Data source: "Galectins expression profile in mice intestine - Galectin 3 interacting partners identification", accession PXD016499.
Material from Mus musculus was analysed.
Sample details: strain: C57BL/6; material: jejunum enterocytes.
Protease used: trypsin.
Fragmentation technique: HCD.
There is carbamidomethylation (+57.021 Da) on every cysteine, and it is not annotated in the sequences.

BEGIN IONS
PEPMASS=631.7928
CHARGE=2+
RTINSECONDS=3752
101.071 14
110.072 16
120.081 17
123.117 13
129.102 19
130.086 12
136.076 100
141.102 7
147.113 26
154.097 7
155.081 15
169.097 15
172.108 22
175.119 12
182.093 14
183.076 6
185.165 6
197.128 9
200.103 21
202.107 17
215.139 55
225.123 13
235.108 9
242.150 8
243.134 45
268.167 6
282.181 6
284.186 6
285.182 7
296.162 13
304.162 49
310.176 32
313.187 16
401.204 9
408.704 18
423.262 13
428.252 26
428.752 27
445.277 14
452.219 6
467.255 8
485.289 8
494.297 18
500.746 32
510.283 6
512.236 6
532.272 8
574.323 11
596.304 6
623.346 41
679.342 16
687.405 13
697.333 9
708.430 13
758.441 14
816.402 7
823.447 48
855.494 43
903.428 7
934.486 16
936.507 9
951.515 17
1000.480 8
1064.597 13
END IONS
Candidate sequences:
1. FDPSHFLDER	almost certain
Modified residues: none
Theoretical neutral mass: 1261.5728 Da
Mass error: -1.3 ppm
Backbone bonds with an ion: 7 of 9
Order not shown by the fragments: F1-D2, L7-D8
Explained peaks: imm(H) at 110.072, imm(F) at 120.081, y1 at 175.119, a2 at 235.108, y2 at 304.162, y6^2 at 408.704, y7^2 at 452.219, y8^2 at 500.746, y4 at 532.272, y5 at 679.342, y6 at 816.402, y7 at 903.428, y8 at 1000.480
Probably mixed in: QALQDTLALYK (2+), giving y1 at 147.113, b2 at 200.103, y2 at 310.176, b3 at 313.187, y3 at 423.262, y4 at 494.297, y6 at 708.430, y8 at 951.515, y9 at 1064.597